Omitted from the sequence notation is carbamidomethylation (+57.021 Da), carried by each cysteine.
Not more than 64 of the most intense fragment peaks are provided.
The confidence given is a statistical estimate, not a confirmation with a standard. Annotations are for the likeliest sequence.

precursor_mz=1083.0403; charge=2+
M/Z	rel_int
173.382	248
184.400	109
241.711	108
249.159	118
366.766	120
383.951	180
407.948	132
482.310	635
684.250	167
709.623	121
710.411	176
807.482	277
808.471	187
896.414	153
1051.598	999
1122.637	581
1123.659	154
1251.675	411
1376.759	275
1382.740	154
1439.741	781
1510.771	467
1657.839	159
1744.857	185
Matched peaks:
482.310	y4
710.411	y6
807.482	y7
1051.598	y9
1122.637	y10
1251.675	y11
1382.740	y12
1439.741	y13
1510.771	y14
1657.839	y15
1744.857	y16
896.414	b9-H2O
First choice: GVTYSFAGMEAPFPLDPIPR (prob. 0.99)
Mods: none
Error: -0.1 ppm
Share of listed intensity explained: 72%
Cleavages seen: 11 of 19
From protein: Circularly permuted ATP-grasp type 2 domain-containing protein (FEAC_01590, A0A0D8FZ02)
Location: 59-78
Taxon: Ferrimicrobium acidiphilum
Measured neutral mass: 2164.066 Da
Order taken from the database: G1-Y4, P12-F13, L15-D16, P17-R20

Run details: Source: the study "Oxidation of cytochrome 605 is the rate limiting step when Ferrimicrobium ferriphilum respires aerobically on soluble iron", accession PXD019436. Source organism: Ferrimicrobium acidiphilum DSM 19497. Sample conditions: strain: DSM 19497; material: cells. Digested with trypsin. MS/MS on Orbitrap Fusion, fragmentation by HCD.